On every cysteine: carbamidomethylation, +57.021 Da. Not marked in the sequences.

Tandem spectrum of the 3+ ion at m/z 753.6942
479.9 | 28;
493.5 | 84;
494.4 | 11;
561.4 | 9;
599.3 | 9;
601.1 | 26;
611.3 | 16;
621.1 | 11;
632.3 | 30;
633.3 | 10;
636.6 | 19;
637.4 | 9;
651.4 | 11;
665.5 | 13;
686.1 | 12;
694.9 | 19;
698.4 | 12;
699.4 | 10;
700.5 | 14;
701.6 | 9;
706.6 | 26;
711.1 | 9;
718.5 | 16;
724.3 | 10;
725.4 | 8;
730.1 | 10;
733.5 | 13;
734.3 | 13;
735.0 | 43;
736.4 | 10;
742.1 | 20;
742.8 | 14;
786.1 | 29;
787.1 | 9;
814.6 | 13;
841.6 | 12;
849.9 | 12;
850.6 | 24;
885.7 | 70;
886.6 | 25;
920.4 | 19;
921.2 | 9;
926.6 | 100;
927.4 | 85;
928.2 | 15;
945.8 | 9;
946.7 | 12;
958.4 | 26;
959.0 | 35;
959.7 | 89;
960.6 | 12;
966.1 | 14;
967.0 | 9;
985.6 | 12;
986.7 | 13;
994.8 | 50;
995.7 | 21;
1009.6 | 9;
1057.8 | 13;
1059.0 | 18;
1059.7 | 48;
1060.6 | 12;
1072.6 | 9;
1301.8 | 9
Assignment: AAEAFAQAEVAKNPNDPEMQK, confident, 99%
Modifications: none
Chemical formula: C96H151N27O34S
Error: -1.3 ppm
Share of listed intensity explained: 30%
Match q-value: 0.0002
Taxon: Chlamydomonas reinhardtii
Observed mass: 2258.061 Da
Residues the ladder does not order: A8-E9, P14-D16, P17-K21
Peak labels: {"y8++": 479.9, "b6": 561.4, "y10++": 601.1, "y5": 632.3, "y5 isotope": 633.3, "y11++": 636.6, "b13++": 651.4, "y12++": 686.1, "y14++": 786.1, "b16++": 814.6, "y15++": 849.9, "y16++": 885.7, "y8": 958.4, "y17++": 959.0, "y18++": 994.8, "y19++": 1059.0, "y9": 1072.6, "b13": 1301.8}

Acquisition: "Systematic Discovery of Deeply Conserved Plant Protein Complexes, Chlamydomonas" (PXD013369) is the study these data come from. Taxon: Chlamydomonas reinhardtii. Sample details: run type: fraction series; strain: UTEX 2337 (cell wall-less); material: whole cells; extract: nuclear extract (CelLytic PN kit); method: size exclusion fractionation (BioSep-SEC-s4000), Orbitrap Fusion; fraction: 27. Cleaved with trypsin. Fragment tolerance: 0.5 m/z.